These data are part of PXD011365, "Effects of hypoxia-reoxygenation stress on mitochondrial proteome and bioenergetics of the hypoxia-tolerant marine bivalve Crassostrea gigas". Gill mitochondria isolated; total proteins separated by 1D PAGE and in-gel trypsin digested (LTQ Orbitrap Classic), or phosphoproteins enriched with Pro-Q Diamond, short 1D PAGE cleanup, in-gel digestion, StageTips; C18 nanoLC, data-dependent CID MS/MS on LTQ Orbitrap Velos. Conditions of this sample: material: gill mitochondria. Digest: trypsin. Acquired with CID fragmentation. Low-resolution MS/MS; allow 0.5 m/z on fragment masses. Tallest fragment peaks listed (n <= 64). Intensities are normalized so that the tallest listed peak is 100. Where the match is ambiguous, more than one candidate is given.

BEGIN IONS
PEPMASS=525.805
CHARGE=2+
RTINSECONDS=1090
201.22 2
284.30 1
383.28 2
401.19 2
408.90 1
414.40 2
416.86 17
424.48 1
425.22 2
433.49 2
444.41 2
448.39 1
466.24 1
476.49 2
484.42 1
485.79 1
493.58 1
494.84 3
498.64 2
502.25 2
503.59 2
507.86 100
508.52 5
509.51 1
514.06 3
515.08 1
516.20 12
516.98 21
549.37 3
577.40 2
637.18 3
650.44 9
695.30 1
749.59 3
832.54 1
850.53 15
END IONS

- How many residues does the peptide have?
  Its length is 10 residues.

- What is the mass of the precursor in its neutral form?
  1049.595 Da, obtained as 2 × (m/z − 1.00728).

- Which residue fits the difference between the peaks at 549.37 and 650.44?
  Gap: 101.07 | Match: threonine (T) | Residue mass: 101.05

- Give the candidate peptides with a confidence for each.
  VTTVTTTVTK, probability 0.99

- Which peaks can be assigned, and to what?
  y5 = 549.37 | y6 = 650.44 | y7 = 749.59 | y8 = 850.53 | b2 = 201.22 | y8-H2O^2+ = 416.86 | b4-H2O = 383.28 | precursor-H2O^2+ = 516.98

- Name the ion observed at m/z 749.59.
  Peak m/z 749.59 -> y7: the last 7 residues (VTTTVTK), charge 1+.

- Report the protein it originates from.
  SCO-spondin (CGI_10022621, K1RAN3), residues 614 to 623.